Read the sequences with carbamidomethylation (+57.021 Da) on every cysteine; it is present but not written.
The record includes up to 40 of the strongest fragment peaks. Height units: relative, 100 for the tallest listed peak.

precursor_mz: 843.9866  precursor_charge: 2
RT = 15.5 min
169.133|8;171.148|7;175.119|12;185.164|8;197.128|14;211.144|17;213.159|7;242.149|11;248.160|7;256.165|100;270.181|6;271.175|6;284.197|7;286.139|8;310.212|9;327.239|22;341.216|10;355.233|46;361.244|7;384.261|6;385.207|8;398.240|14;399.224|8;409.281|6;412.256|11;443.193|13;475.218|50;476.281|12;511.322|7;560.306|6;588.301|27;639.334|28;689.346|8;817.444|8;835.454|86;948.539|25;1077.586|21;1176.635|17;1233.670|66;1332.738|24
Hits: {"AAIVVGVELPVYDITK": 0.80, "AAIVVGVELPVYDLTK": 0.20}
Measured neutral mass: 1685.959 Da
Labelled peaks, assuming the first:
int PV-CO 169.133
int IV-CO 185.164
int PV 197.128
int LP 211.144
int IV 213.159
y(2) 248.160
b(3) 256.165
int AIV 284.197
int GVE 286.139
int LPV 310.212
a(4) 327.239
b(4) 355.233
y(3) 361.244
int VGVE 385.207
int GVEL 399.224
int PVYD 475.218
b(6) 511.322
int PVYDI 588.301
y(5) 639.334
int PVYDIT 689.346
y(7)-H2O 817.444
y(7) 835.454
y(8) 948.539
y(9) 1077.586
y(11) 1233.670
y(12) 1332.738

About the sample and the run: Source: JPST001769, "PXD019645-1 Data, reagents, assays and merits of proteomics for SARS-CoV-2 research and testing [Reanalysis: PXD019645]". Protein cleavage by trypsin. The instrument was Orbitrap Fusion Lumos.